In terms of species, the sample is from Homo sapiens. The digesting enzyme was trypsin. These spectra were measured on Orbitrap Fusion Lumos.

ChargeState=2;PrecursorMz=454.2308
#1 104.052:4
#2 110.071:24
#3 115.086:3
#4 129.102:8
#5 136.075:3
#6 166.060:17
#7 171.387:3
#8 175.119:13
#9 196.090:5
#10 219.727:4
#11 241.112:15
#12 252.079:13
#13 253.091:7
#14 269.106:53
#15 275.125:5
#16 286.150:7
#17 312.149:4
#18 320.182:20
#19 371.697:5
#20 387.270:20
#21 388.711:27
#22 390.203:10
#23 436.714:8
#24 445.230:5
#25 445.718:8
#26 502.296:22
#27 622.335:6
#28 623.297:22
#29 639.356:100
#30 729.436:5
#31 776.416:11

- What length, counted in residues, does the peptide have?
  The peptide is 7 residues long.

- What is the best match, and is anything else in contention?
  MHHDIVR
Match confidence: very high, 99%
Next best: none close

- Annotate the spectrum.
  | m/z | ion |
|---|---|
| 104.052 | imm M |
| 110.071 | imm H |
| 175.119 | y1 |
| 241.112 | a2 |
| 253.091 | int HD |
| 269.106 | b2 |
| 275.125 | int HH |
| 320.182 | y5^2 |
| 387.270 | y3 |
| 388.711 | y6^2 |
| 445.230 | parent-H2O^2 |
| 445.718 | parent-NH3^2 |
| 502.296 | y4 |
| 622.335 | y5-NH3 |
| 639.356 | y5 |
| 776.416 | y6 |

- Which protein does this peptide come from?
  Neurogenic locus notch homolog protein 1 (NOTCH1, P46531), residues 2105 to 2111; the same sequence is also encoded elsewhere (other genes: 1).

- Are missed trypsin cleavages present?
  Count: 0.